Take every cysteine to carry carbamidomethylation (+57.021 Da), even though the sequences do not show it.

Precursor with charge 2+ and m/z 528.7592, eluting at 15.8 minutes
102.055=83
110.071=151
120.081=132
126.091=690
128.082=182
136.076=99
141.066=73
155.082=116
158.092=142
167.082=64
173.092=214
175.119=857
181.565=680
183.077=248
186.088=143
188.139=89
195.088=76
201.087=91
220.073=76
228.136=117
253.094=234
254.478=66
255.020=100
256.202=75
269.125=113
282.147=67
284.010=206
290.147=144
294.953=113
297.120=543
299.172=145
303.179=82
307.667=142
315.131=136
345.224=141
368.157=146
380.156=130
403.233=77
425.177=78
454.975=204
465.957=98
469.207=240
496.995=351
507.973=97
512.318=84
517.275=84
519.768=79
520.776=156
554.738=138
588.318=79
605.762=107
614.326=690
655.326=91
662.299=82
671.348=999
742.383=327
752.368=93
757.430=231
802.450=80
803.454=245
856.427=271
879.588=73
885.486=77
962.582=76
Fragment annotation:
175.119,y1 +R
290.147,y2 +D
403.233,y3 +L
517.275,y4 +N
614.326,y5 +P
307.667,y5^2+
671.348,y6 +G
742.383,y7 +A
856.427,y8 +N
201.087,b2 +EA
315.131,b3 +N
158.092,y1-NH3
183.077,b2-H2O
297.120,b3-H2O
368.157,b4-H2O
425.177,b5-H2O
102.055,a1
173.092,a2
155.082,int GP
186.088,int AN
228.136,int NL
269.125,int GPN
Top candidate: EANAGPNLDR (firm)
Error: +4.0 ppm
Explained intensity: 48%
Source protein: Glycogen debranching enzyme (GDB1, Q06625)
Organism: Saccharomyces cerevisiae
Precursor neutral mass: 1055.504 Da
Order not fixed by the main ion series: E1-A2

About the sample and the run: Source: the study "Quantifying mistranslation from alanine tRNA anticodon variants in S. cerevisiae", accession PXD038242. The sample analysed here came from Saccharomyces cerevisiae. Recorded for this sample: material: cells; medium: medium lacking leucine and uracil. The protein sample was treated with trypsin for digestion. The instrument in this experiment was Orbitrap Eclipse; ions were fragmented by HCD.